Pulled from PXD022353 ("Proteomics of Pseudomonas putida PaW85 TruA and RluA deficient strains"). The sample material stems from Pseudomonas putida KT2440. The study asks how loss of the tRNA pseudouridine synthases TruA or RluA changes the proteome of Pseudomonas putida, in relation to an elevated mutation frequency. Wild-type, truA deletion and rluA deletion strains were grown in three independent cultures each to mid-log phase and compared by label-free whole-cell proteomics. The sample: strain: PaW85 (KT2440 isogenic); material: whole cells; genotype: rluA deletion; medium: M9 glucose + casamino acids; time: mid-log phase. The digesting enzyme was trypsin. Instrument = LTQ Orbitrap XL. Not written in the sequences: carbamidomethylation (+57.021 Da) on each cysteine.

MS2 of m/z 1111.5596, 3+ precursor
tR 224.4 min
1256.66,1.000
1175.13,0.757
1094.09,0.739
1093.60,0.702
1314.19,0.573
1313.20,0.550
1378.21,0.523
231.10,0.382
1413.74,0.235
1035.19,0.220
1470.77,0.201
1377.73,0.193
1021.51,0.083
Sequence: TEYNAELYYGFHVTNWLTVRPNLQYIK, 60%
Measured neutral mass: 3331.657 Da
Fragment ions: 231.10: b2, 1093.60: y18²⁺, 1175.13: y19²⁺, 1256.66: y20²⁺, 1313.20: y21²⁺, 1377.73: y22²⁺